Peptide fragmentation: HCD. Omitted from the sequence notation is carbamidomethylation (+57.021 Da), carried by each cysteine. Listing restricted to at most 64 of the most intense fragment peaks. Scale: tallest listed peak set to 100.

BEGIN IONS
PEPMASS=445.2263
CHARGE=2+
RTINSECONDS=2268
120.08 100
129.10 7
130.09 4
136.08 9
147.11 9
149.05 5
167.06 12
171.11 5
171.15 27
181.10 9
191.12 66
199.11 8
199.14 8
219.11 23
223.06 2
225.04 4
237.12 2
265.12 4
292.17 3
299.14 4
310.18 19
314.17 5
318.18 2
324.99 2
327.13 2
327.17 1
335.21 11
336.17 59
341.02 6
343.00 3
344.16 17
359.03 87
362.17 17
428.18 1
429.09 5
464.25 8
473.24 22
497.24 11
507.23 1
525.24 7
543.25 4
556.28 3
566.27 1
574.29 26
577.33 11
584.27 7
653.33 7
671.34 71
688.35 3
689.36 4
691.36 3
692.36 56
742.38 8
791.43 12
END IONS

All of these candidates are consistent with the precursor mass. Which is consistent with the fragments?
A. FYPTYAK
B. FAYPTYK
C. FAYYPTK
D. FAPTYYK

Which one? D, FAPTYYK. Matched b and y ion counts: 2 for A, 6 for B, 5 for C and 8 for D.

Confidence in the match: secure
Interpreted peaks: 120.08 imm. F, 129.10 y1-H2O, 130.09 y1-NH3, 136.08 imm. Y, 147.11 y1, 171.11 int. PT-CO, 181.10 int. PT-H2O, 191.12 a2, 199.11 int. PT, 219.11 b2, 237.12 int. TY-CO, 265.12 int. TY, 292.17 y2-H2O, 299.14 int. YY-CO, 310.18 y2, 327.13 int. YY, 327.17 y5-H2O(2+), 336.17 y5(2+), 344.16 int. PTY-H2O, 362.17 int. PTY, 428.18 int. TYY, 473.24 y3, 525.24 int. PTYY, 556.28 y4-H2O, 574.29 y4, 653.33 y5-H2O, 671.34 y5, 742.38 y6